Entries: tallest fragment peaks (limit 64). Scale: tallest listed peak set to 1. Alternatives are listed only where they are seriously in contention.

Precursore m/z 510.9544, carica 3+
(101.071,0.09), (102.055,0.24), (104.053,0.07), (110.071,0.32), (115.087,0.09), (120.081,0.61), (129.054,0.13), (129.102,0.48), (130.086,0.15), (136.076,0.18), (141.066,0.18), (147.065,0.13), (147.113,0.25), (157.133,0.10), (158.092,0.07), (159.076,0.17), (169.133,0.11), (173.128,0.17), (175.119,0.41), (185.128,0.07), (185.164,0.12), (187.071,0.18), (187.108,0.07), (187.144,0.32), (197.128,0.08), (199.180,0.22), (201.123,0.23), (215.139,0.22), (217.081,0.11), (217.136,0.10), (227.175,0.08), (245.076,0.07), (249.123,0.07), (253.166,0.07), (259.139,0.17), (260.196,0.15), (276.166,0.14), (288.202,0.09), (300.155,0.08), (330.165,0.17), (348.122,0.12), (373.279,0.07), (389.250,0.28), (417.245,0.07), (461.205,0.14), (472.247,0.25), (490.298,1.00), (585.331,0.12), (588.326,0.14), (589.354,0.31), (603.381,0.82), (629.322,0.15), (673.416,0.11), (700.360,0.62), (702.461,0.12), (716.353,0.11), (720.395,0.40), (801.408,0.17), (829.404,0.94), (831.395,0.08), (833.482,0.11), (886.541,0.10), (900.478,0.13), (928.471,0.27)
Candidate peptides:
* LRSDLDEVITLTR (secure)
Molecular formula: C65H115N19O23 | Mass error: +0.0 ppm | Cleavages seen: 9 of 12 | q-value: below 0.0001 | Source protein: Survival of motor neuron-related-splicing factor 30 (Spf30, Q95RI7) | Location: 31-43 | Species: Drosophila melanogaster
Peak labels:
490.298  y4
829.404  b7
603.381  y5
700.360  b6
175.119  y1
389.250  y3
928.471  b8
472.247  b4
102.055  E immonium
259.139  y2-NH3
801.408  a7
276.166  y2
900.478  a8
585.331  b5
158.092  y1-NH3
253.166  b2-NH3

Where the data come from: Species sampled: Drosophila melanogaster. The digestion used trypsin. Fragment spectra were generated by HCD and measured on Q Exactive.